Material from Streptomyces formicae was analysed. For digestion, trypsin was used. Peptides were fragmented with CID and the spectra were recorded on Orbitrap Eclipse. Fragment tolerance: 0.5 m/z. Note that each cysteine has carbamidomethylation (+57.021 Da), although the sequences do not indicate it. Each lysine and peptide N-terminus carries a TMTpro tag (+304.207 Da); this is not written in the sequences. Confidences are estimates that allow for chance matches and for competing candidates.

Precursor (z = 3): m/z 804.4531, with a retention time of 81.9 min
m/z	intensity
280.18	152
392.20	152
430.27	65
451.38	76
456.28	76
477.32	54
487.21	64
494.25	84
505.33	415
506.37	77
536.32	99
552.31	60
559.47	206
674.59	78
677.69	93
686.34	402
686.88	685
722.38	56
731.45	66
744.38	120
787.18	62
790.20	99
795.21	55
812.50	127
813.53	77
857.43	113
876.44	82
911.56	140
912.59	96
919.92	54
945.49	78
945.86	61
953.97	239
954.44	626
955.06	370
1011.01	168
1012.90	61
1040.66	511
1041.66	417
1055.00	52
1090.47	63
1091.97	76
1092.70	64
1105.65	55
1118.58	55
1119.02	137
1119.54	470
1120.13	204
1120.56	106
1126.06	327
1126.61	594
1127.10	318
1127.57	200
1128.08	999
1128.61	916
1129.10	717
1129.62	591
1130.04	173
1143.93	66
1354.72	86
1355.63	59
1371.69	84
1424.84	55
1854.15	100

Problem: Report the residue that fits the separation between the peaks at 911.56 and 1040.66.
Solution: Gap of 129.10 observed, consistent with residue mass 129.04 for glutamate (E).

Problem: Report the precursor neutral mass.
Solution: 2410.337 Da; that is (m/z − 1.00728) times 3.

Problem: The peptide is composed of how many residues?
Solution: The peptide is 19 residues long.

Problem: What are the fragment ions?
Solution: y(4)(2+) (280.18); b(1) (392.20); y(3) (430.27); b(6)(2+) (456.28); a(2) (477.32); y(8)(2+) (494.25); b(2) (505.33); b(2) 13C (506.37); y(12)-H2O(2+) or y(12)-NH3(2+) (677.69); y(12)(2+) (686.34); b(5) (812.50); b(5) 13C (813.53); y(7)-NH3 or y(15)(2+) (857.43); b(6) (911.56); b(6) 13C (912.59); y(17)(2+) (954.44); y(18)(2+) (1011.01); b(7) (1040.66); b(7) 13C (1041.66); b(18)(2+) (1119.54); y(12)-NH3 (1354.72); y(12)-NH3 13C (1355.63); y(12) (1371.69); b(11) (1424.84)

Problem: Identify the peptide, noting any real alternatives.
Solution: SLPPLVEPASELTVDEVRR
Assignment confidence: high

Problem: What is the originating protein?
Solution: Probable adenylyltransferase/sulfurtransferase MoeZ (KY5_5290, A0A291QFH4), residues 2 to 20.

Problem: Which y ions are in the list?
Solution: y3, y4, y8, y12, y17 and y18.

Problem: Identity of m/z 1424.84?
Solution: At m/z 1424.84: b(11), corresponding to the first 11 residues (SLPPLVEPASE), charge 1+.